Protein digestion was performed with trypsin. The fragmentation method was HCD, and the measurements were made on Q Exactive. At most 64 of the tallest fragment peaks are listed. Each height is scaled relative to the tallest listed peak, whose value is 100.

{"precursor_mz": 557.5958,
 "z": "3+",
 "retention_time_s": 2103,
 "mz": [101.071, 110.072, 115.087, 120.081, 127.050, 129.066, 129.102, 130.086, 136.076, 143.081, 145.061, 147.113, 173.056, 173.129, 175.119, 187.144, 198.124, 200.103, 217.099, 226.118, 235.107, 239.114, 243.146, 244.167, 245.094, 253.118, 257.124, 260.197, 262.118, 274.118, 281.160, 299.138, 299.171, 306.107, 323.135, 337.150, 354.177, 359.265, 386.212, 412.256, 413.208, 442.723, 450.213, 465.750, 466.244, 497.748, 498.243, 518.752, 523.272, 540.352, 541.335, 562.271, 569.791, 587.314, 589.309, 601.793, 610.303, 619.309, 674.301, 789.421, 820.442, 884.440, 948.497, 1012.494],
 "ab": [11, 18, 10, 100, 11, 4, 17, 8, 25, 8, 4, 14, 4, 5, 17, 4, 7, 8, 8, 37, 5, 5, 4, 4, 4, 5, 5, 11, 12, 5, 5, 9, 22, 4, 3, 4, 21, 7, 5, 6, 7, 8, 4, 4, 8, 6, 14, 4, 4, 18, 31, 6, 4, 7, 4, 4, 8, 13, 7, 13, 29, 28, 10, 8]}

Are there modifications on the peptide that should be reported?
The answer is yes: oxidation on M12.

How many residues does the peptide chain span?
14 residues long.

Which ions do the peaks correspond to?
{"101.071": "imm Q", "110.072": "imm H", "120.081": "imm F", "145.061": "a2", "173.056": "b2", "175.119": "y1", "217.099": "y3-NH3²⁺", "354.177": "internal-PQQ", "386.212": "y3-CH4SO", "442.723": "y7²⁺", "450.213": "y3", "497.748": "y8-H2O²⁺", "498.243": "y8-NH3²⁺", "523.272": "y4-CH4SO", "562.271": "y9-NH3²⁺", "610.303": "y10-H2O²⁺", "619.309": "y10²⁺", "674.301": "y5", "820.442": "y7-CH4SO", "884.440": "y7", "948.497": "y8-CH4SO", "1012.494": "y8"}

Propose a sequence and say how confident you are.
* GDFNPQQPLSHM(ox)QR (near certain, 99%)

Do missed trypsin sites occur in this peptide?
No, none.

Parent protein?
Cytokine-like nuclear factor N-PAC (Ndf, Q8T079), residues 541 to 554.